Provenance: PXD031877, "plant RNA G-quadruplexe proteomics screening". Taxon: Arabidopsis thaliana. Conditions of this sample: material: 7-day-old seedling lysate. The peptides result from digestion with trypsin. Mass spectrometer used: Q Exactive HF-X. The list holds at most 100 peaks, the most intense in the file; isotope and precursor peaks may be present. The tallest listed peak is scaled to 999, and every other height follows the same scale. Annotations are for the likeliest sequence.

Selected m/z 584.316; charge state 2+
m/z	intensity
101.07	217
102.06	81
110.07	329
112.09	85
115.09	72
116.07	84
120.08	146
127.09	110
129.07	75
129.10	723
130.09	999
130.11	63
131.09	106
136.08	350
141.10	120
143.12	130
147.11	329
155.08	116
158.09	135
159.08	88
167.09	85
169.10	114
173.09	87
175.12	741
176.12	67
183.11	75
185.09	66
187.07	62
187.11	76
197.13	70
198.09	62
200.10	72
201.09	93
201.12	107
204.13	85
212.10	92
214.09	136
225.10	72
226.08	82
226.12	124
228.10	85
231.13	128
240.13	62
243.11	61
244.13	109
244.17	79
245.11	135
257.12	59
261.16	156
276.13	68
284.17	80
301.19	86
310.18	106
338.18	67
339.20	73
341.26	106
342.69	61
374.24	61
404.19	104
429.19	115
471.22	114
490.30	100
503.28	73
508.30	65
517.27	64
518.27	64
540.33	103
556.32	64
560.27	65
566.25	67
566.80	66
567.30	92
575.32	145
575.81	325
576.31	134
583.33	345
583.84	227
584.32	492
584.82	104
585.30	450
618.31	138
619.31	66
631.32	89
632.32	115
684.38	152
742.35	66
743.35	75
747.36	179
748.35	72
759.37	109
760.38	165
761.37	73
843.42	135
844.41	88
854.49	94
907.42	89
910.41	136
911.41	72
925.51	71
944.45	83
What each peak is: a1 = 101.07, immonium H = 110.07, immonium R-NH3 = 112.09, y1-NH3 = 158.09, y1 = 175.12, y1 M+1 = 176.12, b2-H2O = 225.10, b2-NH3 = 226.08, b2 = 243.11, y5(2+) = 342.69, y4 = 490.30, precursor-H2O(2+) = 575.32, precursor-NH3(2+) = 575.81, precursor-NH3(2+) M+1 = 576.31, precursor(2+) = 584.32, precursor(2+) M+1 = 584.82, y5 = 684.38, y7 = 854.49, y8 = 925.51
Top hit: QNAGIH[+57.0215]TTIR
Match probability: 90%
Calculated monoisotopic mass: 1166.6156 Da
Precursor neutral mass: 1166.617 Da
Stretches of unproven order: Q1-N2, G4-I5, T7-I9